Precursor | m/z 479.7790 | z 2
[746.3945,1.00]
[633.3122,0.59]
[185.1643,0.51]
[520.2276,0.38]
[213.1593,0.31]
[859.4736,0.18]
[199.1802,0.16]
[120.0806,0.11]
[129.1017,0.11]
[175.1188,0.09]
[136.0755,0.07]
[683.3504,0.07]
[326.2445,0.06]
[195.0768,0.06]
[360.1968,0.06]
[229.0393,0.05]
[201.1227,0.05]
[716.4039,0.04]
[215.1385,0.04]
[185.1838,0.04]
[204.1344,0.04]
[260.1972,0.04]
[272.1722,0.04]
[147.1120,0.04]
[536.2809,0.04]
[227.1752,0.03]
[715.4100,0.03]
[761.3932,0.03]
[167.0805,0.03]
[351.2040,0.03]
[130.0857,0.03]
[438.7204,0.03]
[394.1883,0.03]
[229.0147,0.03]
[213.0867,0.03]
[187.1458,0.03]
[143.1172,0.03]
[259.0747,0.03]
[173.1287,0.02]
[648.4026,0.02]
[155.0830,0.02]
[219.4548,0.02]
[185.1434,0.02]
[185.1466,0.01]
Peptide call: VLLLC(+57.02)NAR
Confidence: firm
Modifications: carbamidomethylation on C5
Precursor error: +0.5 ppm
Order not shown by the fragments: N6-A7
Annotated peaks: 175.1188 y1; 360.1968 y3; 520.2276 y4; 633.3122 y5; 746.3945 y6; 859.4736 y7; 213.1593 b2; 326.2445 b3; 185.1643 a2; 199.1802 int LL-28; 227.1752 int LL

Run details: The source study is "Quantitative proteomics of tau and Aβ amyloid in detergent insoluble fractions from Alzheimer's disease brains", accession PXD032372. Taxon: Homo sapiens. Conditions of this sample: material: frontal cortex; clinical group: Alzheimer's disease. Proteins were cut into peptides with trypsin. The instrument was Orbitrap Eclipse, and the fragmentation method was HCD.